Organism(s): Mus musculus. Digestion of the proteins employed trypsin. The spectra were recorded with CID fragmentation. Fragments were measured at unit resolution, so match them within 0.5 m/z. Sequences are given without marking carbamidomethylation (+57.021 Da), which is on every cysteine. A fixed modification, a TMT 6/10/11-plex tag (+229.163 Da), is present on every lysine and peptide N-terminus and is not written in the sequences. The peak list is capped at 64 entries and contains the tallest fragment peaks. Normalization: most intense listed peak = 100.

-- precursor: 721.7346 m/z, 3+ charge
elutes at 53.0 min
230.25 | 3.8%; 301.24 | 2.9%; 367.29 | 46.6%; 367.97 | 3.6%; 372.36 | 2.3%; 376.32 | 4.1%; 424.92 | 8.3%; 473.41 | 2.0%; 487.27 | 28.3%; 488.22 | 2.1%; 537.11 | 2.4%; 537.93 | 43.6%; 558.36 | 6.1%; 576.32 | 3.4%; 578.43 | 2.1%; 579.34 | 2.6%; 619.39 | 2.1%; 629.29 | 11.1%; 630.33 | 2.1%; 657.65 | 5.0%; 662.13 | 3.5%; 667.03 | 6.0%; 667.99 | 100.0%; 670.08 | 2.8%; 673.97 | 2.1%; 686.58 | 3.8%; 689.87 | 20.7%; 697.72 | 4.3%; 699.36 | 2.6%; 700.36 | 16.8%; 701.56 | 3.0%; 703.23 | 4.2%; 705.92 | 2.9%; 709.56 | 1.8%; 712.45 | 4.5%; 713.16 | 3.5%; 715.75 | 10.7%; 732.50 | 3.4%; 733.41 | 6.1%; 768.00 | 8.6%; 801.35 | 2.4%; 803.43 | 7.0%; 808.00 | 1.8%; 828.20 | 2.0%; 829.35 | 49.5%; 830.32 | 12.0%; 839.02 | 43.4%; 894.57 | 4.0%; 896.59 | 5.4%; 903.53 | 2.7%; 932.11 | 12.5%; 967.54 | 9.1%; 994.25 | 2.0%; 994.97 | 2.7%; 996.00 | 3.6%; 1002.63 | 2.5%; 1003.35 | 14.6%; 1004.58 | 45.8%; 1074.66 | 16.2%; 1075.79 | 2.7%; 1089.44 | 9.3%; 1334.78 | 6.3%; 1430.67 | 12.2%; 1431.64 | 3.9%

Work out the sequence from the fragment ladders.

Precursor m/z = 721.7346, charge = 3+, neutral mass = 2162.182 Da.

y ladder from the C-terminus, baseline water + proton = 19.018:
y1 376.32: +357.30 = K(+229.16)
y2 733.41: +357.09 = K(+229.16)
y ion 1074.66: +341.25 = unidentified residues
y ion 1334.78: +260.12 = a gap, perhaps E + M, or F + L/I, or L/I + M(+15.99), or P + Y
Spacing between the final y ion and MH+: 828.41 = unidentified residues

In the b series, reading runs from the N-terminus and begins at a proton (1.007):
b1 301.24: +300.23 = A with the terminal +229.16
b2 372.36: +71.12 = A
b3 487.27: +114.91 = D
b4 558.36: +71.09 = A
b5 629.29: +70.93 = A
b6 700.36: +71.07 = A
b7 829.35: +128.99 = E
b9 1089.44: +260.09 = a gap, perhaps E + M, or F + L/I, or L/I + M(+15.99), or P + Y
b ion 1430.67: +341.23 = unidentified residues
MH+ - H2O - last b ion: 714.51 = a mass that would fit K(+229.16) + K(+229.16)

These singly charged ions give only part of the sequence: AADAAAE{260.09}{341.23}KK.

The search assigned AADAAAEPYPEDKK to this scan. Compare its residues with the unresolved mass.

260.09 = PY (calculated 260.116)
341.23 = PED (calculated 341.122)
The whole peptide comes to 2162.183 Da, against 2162.182 measured.

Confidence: confident
Peak assignments: 667.99 y7²⁺; 829.35 b7; 367.29 y2²⁺; 537.93 y5²⁺; 839.02 y11²⁺; 487.27 b3; 700.36 b6; 1074.66 y5; 932.11 y13²⁺; 1430.67 b12; 830.32 b7 isotope; 629.29 b5; 1089.44 b9; 768.00 y9²⁺; 424.92 y3²⁺; 803.43 y10²⁺; 1334.78 y7; 558.36 b4; 733.41 y2; 896.59 y12²⁺; 376.32 y1; 894.57 b13²⁺; 1431.64 b12 isotope; 732.50 y8²⁺; 301.24 b1; 1075.79 y5 isotope; 372.36 b2; 488.22 b3 isotope; 630.33 b5 isotope; 619.39 y6²⁺